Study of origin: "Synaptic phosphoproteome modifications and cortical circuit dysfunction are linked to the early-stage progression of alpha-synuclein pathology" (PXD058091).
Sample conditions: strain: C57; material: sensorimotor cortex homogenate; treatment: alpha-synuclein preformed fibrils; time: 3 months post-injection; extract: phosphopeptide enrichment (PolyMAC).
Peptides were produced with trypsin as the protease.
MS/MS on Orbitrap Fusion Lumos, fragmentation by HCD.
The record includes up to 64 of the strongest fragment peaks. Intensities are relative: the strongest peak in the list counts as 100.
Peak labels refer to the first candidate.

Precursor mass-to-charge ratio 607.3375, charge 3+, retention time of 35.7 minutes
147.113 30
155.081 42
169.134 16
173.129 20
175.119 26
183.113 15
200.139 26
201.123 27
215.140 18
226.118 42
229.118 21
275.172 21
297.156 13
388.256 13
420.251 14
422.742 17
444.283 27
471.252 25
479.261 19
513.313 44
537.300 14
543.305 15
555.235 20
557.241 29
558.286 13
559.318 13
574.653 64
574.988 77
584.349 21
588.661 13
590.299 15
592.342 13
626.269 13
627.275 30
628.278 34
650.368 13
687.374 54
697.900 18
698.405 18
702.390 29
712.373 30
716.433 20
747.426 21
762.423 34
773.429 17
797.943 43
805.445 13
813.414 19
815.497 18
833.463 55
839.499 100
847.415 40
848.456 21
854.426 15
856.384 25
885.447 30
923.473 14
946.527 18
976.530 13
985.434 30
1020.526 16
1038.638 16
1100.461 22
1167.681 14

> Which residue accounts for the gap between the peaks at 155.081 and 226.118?
Gap of 71.037 observed, consistent with residue mass 71.037 for alanine (A).

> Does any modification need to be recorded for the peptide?
No modifications to list.

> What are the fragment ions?
y1 = 147.113, y4 = 444.283, y8 = 839.499, y8++ = 420.251, y10 = 1038.638, y11 = 1167.681, y11++ = 584.349, y13++ = 697.900, y14++ = 762.423, y15++ = 797.943, y16++ = 833.463, b2 = 155.081, b3 = 226.118, b4 = 297.156, y13++ isotope = 698.405

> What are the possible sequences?
GPAAENLEAKPVQAPTVK
Confidence in the match: confident
Another precursor seems to contribute: EIVHIQAGQC[+57.0215]GNQIGAK/3 at m/z 608.31, with y3 = 275.172, y4 = 388.256, b4 = 479.261, b5 = 592.342, y7 = 687.374, y8 = 847.415, b8 = 848.456